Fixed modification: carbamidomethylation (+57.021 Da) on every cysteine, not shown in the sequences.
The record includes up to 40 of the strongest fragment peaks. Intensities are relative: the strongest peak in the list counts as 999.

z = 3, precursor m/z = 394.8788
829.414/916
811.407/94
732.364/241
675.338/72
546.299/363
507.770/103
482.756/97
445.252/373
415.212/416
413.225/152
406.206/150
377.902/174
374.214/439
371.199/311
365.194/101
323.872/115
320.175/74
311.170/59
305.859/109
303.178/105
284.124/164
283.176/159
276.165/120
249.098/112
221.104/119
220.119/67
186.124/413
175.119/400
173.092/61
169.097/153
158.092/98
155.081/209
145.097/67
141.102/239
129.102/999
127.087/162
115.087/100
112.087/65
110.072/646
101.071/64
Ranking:
- APGKPGETAAQR (0.99)
Chemical formula: C49H83N17O17
Mass error: -0.6 ppm
Intensity explained: 66%
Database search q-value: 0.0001
Observed mass: 1181.615 Da
Order not fixed by the main ion series: G3-K4
Fragment ions: [(175.119, "y1"), (303.178, "y2"), (374.214, "y3"), (445.252, "y4"), (546.299, "y5"), (675.338, "y6"), (732.364, "y7"), (829.414, "y8"), (415.212, "y8^2+"), (507.770, "y10^2+"), (371.199, "y11^3+"), (169.097, "b2"), (158.092, "y1-NH3"), (811.407, "y8-H2O"), (406.206, "y8-H2O^2+"), (141.102, "a2"), (127.087, "int PG-CO"), (145.097, "int TA-CO"), (155.081, "int PG"), (173.092, "int TA"), (186.124, "int GK"), (283.176, "int PGK"), (284.124, "int PGE"), (101.071, "imm Q"), (112.087, "imm R-NH3")]

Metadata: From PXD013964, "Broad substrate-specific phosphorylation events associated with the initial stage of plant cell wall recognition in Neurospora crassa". The sample derives from Neurospora crassa. Experimental condition: strain: FGSC 2489; genotype: wild type; medium: Vogel's salts, pre-grown on 2% sucrose; treatment: glucomannodextrins; dose: 2 mM; time: 2 minute. Cleavage enzyme: trypsin. Mass spectrometer used: Q Exactive.